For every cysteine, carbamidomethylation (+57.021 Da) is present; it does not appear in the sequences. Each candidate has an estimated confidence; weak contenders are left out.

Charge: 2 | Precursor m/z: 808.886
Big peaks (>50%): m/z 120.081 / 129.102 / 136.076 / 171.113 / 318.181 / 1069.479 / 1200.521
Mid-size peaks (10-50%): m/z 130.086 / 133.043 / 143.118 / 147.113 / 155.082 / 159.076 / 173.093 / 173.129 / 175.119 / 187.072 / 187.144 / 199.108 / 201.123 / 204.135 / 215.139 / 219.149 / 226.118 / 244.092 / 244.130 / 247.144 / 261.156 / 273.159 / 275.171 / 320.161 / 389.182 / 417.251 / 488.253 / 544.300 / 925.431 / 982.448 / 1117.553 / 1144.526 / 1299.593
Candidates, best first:
* AVFVMSGGFSETEAGK [firm]
Formula: C71H109N17O24S; Explained intensity: 57%; Backbone bonds with an ion: 9 of 15; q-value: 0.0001; Protein: Acyl-CoA synthetase (GL50803_0086511, A0A644F3M5); Organism: Giardia intestinalis
Ions assigned: 147.113: y1; 204.135: y2; 275.171: y3; 925.431: y9; 982.448: y10; 1069.479: y11; 1200.521: y12; 1299.593: y13; 171.113: b2; 318.181: b3; 417.251: b4; 129.102: y1-H2O; 130.086: y1-NH3; 143.118: a2; 219.149: internal VF-CO; 247.144: internal VF; 120.081: F immonium

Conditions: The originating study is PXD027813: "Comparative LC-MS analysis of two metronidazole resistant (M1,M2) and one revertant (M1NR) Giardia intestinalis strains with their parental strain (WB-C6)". Source organism: Giardia lamblia ATCC 50803. Proteomic comparison of two UV-mutagenesis-derived, in vitro selected metronidazole-resistant Giardia intestinalis lines (M1, M2) and a spontaneous sensitive revertant (M1NR) with their parental line WB-C6, to find changes underlying metronidazole resistance. Four replicates per line were grown without metronidazole; M1 was also grown with 20 µM metronidazole. Cleaved with trypsin. Acquisition details: instrument Q Exactive Plus, fragmentation HCD.